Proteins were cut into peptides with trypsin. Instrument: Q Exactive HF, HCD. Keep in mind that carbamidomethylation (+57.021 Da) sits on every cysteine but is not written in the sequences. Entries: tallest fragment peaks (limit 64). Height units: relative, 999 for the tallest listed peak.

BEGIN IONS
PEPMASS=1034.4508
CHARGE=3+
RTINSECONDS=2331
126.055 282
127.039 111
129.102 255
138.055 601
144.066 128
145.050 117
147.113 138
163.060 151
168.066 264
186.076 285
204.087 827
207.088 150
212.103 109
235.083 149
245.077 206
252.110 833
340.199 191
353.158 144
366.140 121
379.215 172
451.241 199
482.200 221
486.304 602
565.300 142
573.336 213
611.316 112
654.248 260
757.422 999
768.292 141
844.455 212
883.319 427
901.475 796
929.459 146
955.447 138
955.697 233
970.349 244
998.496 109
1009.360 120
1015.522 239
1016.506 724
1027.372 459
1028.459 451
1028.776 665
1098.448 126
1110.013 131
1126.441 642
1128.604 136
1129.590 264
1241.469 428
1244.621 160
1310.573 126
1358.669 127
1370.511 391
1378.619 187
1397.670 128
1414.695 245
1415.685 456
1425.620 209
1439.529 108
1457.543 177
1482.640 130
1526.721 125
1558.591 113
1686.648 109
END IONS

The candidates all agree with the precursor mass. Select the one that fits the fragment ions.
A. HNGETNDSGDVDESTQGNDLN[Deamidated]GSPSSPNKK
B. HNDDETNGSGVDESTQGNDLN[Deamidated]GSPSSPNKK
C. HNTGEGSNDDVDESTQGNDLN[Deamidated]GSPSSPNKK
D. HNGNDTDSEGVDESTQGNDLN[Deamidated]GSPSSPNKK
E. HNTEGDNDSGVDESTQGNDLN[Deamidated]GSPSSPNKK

Pick E, HNTEGDNDSGVDESTQGNDLN[Deamidated]GSPSSPNKK.

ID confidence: 0.95
Fragment annotation: y1-H2O 129.10; y1 147.11; int PN 212.10; b2-NH3 235.08; int DE 245.08; b2 252.11; int PNK 340.20; b3 353.16; y7++ 379.22; y9++ 451.24; b4 482.20; y4 486.30; y11++ 565.30; y5 573.34; int PSSPNK 611.32; b6 654.25; y7 757.42; b7 768.29; y8 844.46; b8 883.32; y9 901.48; b9 970.35; y10-H2O 998.50; b10-H2O 1009.36; y10 1016.51; b10 1027.37; p-NH3+++ 1028.78; a11 1098.45; y22++ 1110.01; b11 1126.44; y11 1129.59; b12 1241.47; y12 1244.62; y26++ 1310.57; y13 1358.67; b13 1370.51; y14-H2O 1397.67; y14 1415.69; y28++ 1425.62; b14-H2O 1439.53; b14 1457.54; y29++ 1482.64; y15-NH3 1526.72; b15 1558.59; b16 1686.65